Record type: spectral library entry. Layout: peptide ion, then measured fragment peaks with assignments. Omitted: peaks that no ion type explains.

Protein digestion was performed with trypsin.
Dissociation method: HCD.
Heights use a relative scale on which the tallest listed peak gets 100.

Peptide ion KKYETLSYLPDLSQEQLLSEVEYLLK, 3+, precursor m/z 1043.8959
129.103;32 b2++
130.087;12 y1-NH3
136.076;38 imm. Y
147.114;28 y1
201.125;10 int(LS)
213.088;53 int(PD)
216.099;17 int(SQ)
223.109;10 int(SY-CO)
251.104;13 int(SY)
257.199;9 b2
258.109;16 int(QE)
260.198;26 y2
293.115;9 int(YE)
326.173;36 int(LPD)
345.141;9 int(SQE)
373.282;19 y3
413.204;15 int(PDLS)
445.194;9 int(SEVE)
536.349;30 y4
541.264;17 int(PDLSQ)
665.392;23 y5
669.852;13 b11++
726.398;10 b12++
763.440;21 b6
764.457;28 y6
850.472;14 b7
893.499;23 y7
898.464;14 b15++
962.494;18 b16++
963.508;15 y8-NH3
980.534;100 y8
995.523;12 b8-H2O
1002.537;13 y17++
1013.535;35 b8
1019.042;11 b17++
1075.584;9 b18++
1093.619;91 y9
1108.615;19 b9-H2O
1126.619;97 b9
1206.705;43 y10
1317.732;14 y11-NH3
1334.765;30 y11
1338.701;19 b11
1451.778;16 b12
1463.811;28 y12
1538.815;10 b13
1678.901;11 y14
Match probability: 0.99

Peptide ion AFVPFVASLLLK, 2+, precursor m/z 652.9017
120.081;90 imm. F
129.103;22 y1-H2O
130.087;16 y1-NH3
147.114;23 y1
169.134;7 int(VP-CO)
173.130;15 int(SL-CO)
183.115;7 int(SL-H2O)
191.119;74 a2
197.129;15 int(VP)
201.125;23 int(SL)
217.135;40 int(PF-CO)
219.114;100 b2
245.130;34 int(PF)
260.198;9 y2
318.184;6 b3
344.200;17 int(FVP)
415.235;10 b4
494.319;20 y9++
573.402;7 y5
615.352;10 int(PFVASL)
644.438;21 y6
743.508;27 y7
890.577;24 y8
987.630;46 y9
Match probability: 0.99

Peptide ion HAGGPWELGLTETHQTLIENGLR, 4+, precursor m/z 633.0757
110.072;47 imm. H
159.093;25 imm. W
175.120;35 y1
209.104;16 b2
303.644;21 b6++
323.147;26 b4
368.164;11 b7++
420.201;22 b5
459.269;14 y4
496.241;75 b14+++
588.314;28 y5
590.829;18 y10++
606.276;45 b6
641.349;16 y11++
701.395;28 y6
707.331;10 a7
735.322;100 b7
747.391;12 y13-H2O++
756.399;31 y13++
756.899;33 y13++ 13C
814.474;17 y7
832.449;18 y15-H2O++
841.454;53 y15++
897.996;17 y16++
905.424;27 b9
915.528;40 y8
1043.581;37 y9
1180.653;18 y10
1281.698;10 y11
Match probability: 0.99

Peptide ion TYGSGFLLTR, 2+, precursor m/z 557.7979
120.081;13 imm. F
136.076;31 imm. Y
158.094;2 y1-NH3
175.120;13 y1
193.097;6 int(YG-CO)
215.140;2 int(LT)
221.093;3 int(YG)
237.124;100 a2
259.142;2 y2-NH3
265.119;10 b2
276.168;3 y2
304.131;2 b3-H2O
318.183;2 int(GFL)
349.152;2 int(GSGF)
372.226;2 y3-NH3
389.253;4 y3
502.336;5 y4
649.406;3 y5
706.430;11 y6
793.460;12 y7
850.481;84 y8
1013.540;4 y9
Match probability: 0.99